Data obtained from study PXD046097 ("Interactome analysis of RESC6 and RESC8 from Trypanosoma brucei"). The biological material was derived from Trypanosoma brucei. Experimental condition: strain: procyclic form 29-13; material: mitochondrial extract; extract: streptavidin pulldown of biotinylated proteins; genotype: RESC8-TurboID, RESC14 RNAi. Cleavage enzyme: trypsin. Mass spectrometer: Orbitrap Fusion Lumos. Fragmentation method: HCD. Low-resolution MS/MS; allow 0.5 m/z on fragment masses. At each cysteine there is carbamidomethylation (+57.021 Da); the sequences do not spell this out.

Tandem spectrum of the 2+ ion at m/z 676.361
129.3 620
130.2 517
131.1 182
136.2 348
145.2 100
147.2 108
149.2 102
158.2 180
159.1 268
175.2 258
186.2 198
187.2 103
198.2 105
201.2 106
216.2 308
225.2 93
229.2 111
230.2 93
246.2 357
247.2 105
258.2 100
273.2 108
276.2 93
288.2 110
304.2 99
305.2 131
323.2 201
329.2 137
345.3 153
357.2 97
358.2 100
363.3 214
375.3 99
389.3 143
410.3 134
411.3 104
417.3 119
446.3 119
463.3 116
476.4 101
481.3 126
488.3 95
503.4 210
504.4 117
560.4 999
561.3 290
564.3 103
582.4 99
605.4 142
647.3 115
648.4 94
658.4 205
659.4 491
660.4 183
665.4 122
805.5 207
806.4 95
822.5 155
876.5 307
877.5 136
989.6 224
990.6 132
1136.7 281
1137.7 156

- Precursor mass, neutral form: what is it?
  1350.707 Da = 2 × (m/z − 1.00728).

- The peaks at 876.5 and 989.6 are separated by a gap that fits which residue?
  That is a gap of 113.1, so it matches leucine or isoleucine (L/I) (residue mass 113.1).

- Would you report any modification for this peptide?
  Modifications to report: none.

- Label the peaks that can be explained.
  - y1, 147.2
- y2, 276.2
- y3, 389.3
- y5, 605.4
- y7, 805.5
- y8, 876.5
- y9, 989.6
- y10, 1136.7
- b2, 216.2
- b3, 363.3
- b4, 476.4
- y1-18, 129.3
- y2-18, 258.2
- b2-18, 198.2
- b3-18, 345.3
- y7 13C, 806.4
- y8 13C, 877.5
- y9 13C, 990.6
- y10 13C, 1137.7

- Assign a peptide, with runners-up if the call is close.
  SKFLAAETDLEK
Est. probability: 0.99
Lower-ranked matches: n/a

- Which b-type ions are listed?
  b2, b3 and b4.

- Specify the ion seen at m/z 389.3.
  What appears at m/z 389.3 is y3, namely the last 3 residues (LEK), charge 1+.

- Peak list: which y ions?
  y1, y2, y3, y5, y7, y8, y9 and y10.

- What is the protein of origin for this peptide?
  Prokaryotic-type class I peptide chain release factors domain-containing protein (Tb10.70.7440, Q38CG3), residues 209 to 220.